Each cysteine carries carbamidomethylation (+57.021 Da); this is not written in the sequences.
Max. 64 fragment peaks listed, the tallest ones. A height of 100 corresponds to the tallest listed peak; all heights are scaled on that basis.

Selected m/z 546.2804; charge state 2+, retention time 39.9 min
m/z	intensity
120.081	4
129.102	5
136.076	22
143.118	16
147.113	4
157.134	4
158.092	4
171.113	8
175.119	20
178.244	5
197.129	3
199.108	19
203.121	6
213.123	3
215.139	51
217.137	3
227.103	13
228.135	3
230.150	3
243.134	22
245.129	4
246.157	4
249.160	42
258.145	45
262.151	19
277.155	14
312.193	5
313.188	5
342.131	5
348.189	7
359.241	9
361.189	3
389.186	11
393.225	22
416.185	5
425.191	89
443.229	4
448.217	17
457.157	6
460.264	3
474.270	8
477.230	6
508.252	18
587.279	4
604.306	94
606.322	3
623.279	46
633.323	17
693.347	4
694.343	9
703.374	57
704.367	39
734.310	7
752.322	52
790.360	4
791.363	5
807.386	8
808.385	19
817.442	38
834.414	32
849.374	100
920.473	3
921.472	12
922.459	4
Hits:
1) SGLMVGVGESR (secure)
Elemental formula: C44H78N14O16S
Calculated monoisotopic mass: 1090.5441 Da
Explained intensity: 28%
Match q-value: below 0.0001
Order not fixed by the main ion series: S1-L3, G6-V7, G8-E9
Annotation: 158.092 y1-NH3 | 175.119 y1 | 230.150 a3 | 258.145 b3 | 262.151 y2 | 313.188 internal VGVG | 361.189 a4 | 389.186 b4 | 448.217 y4 | 587.279 y6-NH3 | 604.306 y6 | 703.374 y7 | 834.414 y8
Probably mixed in: LEPEDDFAR/2 at m/z 546.25, with 243.134 b2 | 246.157 y2 | 393.225 y3 | 508.252 y4 | 623.279 y5 | 752.322 y6 | 849.374 y7

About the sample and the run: The specimen is from Moorella thermoacetica ATCC 39073. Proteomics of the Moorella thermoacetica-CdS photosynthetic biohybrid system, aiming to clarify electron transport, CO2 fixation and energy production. Recorded for this sample: strain: ATCC 39073. The protease used was trypsin. Acquired on Orbitrap Fusion Lumos with HCD.